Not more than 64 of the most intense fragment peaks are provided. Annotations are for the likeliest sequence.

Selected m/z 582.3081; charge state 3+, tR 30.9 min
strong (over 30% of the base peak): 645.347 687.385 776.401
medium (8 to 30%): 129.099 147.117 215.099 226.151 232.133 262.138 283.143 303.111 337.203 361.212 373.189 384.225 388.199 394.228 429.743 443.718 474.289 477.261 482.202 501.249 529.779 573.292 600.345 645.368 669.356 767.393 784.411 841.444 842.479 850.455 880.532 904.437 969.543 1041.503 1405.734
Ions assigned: 262.138 [y2]; 361.212 [y3]; 474.289 [y4]; 645.347 [y6]; 776.401 [y7]; 529.779 [y10 2+]; 573.292 [y11 2+]; 226.151 [b2]; 600.345 [b5]; 687.385 [b6]; 841.444 [b8]; 443.718 [y8-H2O 2+]; 1041.503 [y10-NH3]; 303.111 [int. MGN]; 384.225 [int. GNIV]
Top hit: KPQFVSPGQMGNIVDK
Estimated probability: 0.99
Molecular formula: C77H125N21O23S
Calculated monoisotopic mass: 1743.8978 Da
Precursor mass error: +2.7 ppm
Backbone bonds with an ion: 9 of 15
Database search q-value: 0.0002
Protein's organism: Escherichia coli
Measured neutral mass: 1743.902 Da
Residues whose order the peaks leave open: K1-P2, Q3-V5, P7-G8, G11-N12, D15-K16

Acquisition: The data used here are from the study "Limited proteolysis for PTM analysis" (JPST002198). Digestion enzyme: trypsin. Acquisition instrument: TripleTOF 5600.